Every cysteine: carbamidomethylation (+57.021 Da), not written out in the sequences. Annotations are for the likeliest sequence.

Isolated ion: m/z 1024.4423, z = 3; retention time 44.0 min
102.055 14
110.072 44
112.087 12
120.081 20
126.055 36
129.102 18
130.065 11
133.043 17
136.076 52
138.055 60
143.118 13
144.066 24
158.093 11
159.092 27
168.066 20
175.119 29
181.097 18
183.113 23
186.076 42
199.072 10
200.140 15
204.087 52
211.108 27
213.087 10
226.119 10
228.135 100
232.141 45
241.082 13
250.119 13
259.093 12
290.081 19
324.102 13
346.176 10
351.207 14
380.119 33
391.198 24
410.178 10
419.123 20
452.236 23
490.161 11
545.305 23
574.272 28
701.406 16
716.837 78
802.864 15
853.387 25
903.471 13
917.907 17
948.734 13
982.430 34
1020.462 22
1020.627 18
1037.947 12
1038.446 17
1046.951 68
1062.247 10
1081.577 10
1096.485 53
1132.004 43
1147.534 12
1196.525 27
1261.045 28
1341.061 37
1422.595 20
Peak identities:
- 175.119: y1+
- 232.141: y2+
- 181.097: y3++
- 545.305: y5+
- 701.406: y6+
- 351.207: y6++
- 903.471: y8+
- 452.236: y8++
- 1147.534: y10+
- 574.272: y10++
- 716.837: y13++
- 802.864: y15++
- 853.387: y16++
- 917.907: y17++
- 982.430: y18++
- 1046.951: y19++
- 1096.485: y20++
- 1132.004: y21++
- 1196.525: y22++
- 1261.045: y23++
- 1341.061: y24++
- 1422.595: y25++
- 948.734: y25+++
- 228.135: b2+
- 391.198: b3+
- 158.093: y1-NH3+
- 1037.947: y19-H2O++
- 1038.446: y19-NH3++
- 211.108: b2-NH3+
- 200.140: a2+
- 241.082: internal-EE-H2O
- 259.093: internal-EE
- 290.081: internal-CE
- 324.102: internal-YC
- 419.123: internal-CEE
- 490.161: internal-CEEA
- 102.055: immonium E
- 112.087: immonium R-NH3
- 133.043: immonium C(cam)
- 136.076: immonium Y
Putative peptide: LNYCEEAVEEETGDGLDEDSDRAIEGR
Estimated probability: 99%
Alternatives: none close
Mods: only the fixed ones
Monoisotopic mass: 3070.2945 Da
Share of listed intensity explained: 66%
Cleavages seen: 19 of 26
Measured neutral mass: 3070.305 Da
Order not fixed by the main ion series: L1-N2, G13-D14, G15-D17, E18-D19, S20-D21, A23-I24

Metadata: Sampled organism(s): Homo sapiens. Experimental condition: material: plasma; extract: strong anion exchange eluate, 0.8 M NaCl, chondroitinase ABC; method: Q Exactive, HCD. MS/MS fragmentation: HCD.